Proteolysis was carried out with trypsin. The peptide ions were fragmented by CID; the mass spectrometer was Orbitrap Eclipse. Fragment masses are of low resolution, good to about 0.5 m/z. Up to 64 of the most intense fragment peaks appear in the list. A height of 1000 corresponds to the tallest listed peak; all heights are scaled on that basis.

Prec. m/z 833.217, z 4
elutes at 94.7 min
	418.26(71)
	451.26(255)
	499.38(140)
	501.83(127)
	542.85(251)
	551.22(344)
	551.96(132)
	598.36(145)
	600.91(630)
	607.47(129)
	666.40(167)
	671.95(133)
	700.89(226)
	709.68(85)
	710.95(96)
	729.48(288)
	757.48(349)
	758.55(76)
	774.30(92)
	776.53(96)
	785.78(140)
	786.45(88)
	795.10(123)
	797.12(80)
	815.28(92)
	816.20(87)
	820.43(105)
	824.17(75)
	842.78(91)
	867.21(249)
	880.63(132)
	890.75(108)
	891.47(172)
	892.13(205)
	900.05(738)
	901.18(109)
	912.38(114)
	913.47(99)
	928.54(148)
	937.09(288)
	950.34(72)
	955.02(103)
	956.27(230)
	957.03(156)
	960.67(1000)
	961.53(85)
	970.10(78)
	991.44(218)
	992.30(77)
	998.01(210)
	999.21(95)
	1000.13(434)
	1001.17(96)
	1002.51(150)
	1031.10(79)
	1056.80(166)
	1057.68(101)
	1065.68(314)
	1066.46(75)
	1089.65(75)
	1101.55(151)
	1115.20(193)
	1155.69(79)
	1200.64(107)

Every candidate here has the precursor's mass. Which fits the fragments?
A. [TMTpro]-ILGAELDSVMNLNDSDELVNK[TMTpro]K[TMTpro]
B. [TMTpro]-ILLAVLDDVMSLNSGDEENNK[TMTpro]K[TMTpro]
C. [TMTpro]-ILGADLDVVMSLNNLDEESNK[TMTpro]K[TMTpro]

C
Compare the matched b and y ions: 9 for A, 6 for B and 23 for C.

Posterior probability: 0.99
Identified fragments:
mz,ion
418.26,b1
451.26,y1
499.38,y3(2+)
600.91,b9(2+)
607.47,y5(2+)
671.95,y6(2+)
710.95,y13(3+)
729.48,y7(2+)
757.48,b12-18(2+)
774.30,b5
880.63,b14(2+)
900.05,y10(2+)
937.09,b15(2+)
1000.13,y12(2+)
1002.51,b7
1065.68,y13(2+)
1101.55,b8
1115.20,y14(2+)
1155.69,y15-18(2+)
1200.64,b9